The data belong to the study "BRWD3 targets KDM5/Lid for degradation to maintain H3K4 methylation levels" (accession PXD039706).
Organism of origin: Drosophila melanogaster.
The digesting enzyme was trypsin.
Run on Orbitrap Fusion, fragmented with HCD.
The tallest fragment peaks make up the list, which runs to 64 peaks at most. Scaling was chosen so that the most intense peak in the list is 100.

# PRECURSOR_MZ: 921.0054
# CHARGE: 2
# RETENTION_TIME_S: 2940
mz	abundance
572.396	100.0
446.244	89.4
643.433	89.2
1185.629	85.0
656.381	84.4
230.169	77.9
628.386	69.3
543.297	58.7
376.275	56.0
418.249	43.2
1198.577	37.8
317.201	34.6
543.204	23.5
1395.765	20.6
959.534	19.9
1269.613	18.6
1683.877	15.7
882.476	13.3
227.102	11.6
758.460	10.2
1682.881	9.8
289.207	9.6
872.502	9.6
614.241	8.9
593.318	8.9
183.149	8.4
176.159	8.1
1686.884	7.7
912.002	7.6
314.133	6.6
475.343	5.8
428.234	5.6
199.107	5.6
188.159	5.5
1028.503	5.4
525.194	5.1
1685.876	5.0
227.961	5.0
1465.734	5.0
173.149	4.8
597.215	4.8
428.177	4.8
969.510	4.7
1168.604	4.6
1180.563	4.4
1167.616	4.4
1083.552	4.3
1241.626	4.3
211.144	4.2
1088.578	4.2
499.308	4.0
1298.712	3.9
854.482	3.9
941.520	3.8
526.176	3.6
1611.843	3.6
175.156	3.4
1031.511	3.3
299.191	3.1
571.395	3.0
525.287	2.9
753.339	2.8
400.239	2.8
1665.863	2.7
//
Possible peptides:
1) [+229.1629]-SEPIPESNDAPVK[+229.1629] | 99%
Modified residues: a TMT 6/10/11-plex tag on the N-terminus and a TMT 6/10/11-plex tag on K13
Calculated mass: 1839.9984 Da
Explained intensity: 91%
Order not fixed by the main ion series: none
Ions assigned:
PI-CO internal 183.149
EP-CO internal 199.107
PI internal 211.144
EP internal 227.102
intact tag 230.169
a1 289.207
PES internal 314.133
b1 317.201
y1 376.275
a2 418.249
PESN internal 428.177
b2-H2O 428.234
b2 446.244
y2 475.343
b3-H2O 525.287
PESND internal 543.204
b3 543.297
y3 572.396
y9 2+ 593.318
PESNDA internal 614.241
a4 628.386
y4 643.433
b4 656.381
y5 758.460
a6 854.482
y6 872.502
b6 882.476
precursor-H2O 2+ 912.002
y7-H2O 941.520
y7 959.534
b7 969.510
b8 1083.552
y8 1088.578
y9-H2O 1167.616
y9-NH3 1168.604
b9-H2O 1180.563
y9 1185.629
b9 1198.577
a10 1241.626
b10 1269.613
y10 1298.712
y11 1395.765
b12 1465.734